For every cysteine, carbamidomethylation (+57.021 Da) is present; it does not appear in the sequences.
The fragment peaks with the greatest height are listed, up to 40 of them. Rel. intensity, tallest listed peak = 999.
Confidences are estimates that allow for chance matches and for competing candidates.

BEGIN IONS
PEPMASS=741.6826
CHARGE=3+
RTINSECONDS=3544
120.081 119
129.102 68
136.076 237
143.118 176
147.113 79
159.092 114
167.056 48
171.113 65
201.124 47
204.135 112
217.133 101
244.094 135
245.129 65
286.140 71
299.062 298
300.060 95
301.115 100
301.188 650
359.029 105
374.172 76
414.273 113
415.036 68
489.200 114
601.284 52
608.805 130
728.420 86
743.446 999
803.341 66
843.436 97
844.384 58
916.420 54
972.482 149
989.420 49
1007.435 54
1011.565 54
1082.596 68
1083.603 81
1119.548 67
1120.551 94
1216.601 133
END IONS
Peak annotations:
y1	147.113
y2	204.135
y3	301.188
y4	414.273
y7	843.436
y8	972.482
y9	1119.548
y10	1216.601
y10(2+)	608.805
b2	171.113
b3	286.140
b6	601.284
b9	1007.435
y1-H2O	129.102
b9-H2O	989.420
a2	143.118
int SL	201.124
int PF-CO	217.133
int QD	244.094
int PF	245.129
int PFE	374.172
int PFED	489.200
int PFEDWQ	803.341
Imm-F	120.081
Imm-Y	136.076
Imm-W	159.092
Peptide matches:
1. GLDDSLQDYPFEDWQLPGK, 0.99
Modifications: none | Chemical formula: C101H143N23O34 | Mass error: +4.1 ppm | Matched intensity: 59% | Cleavages seen: 11 of 18 | Protein: Connector enhancer of kinase suppressor of ras 1 (CNKSR1, Q969H4) | Order not shown by the fragments: G1-L2, D4-L6, Q7-Y9, D13-Q15

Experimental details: Sample organism: Homo sapiens. Cleavage enzyme: trypsin. The spectra were recorded with HCD fragmentation.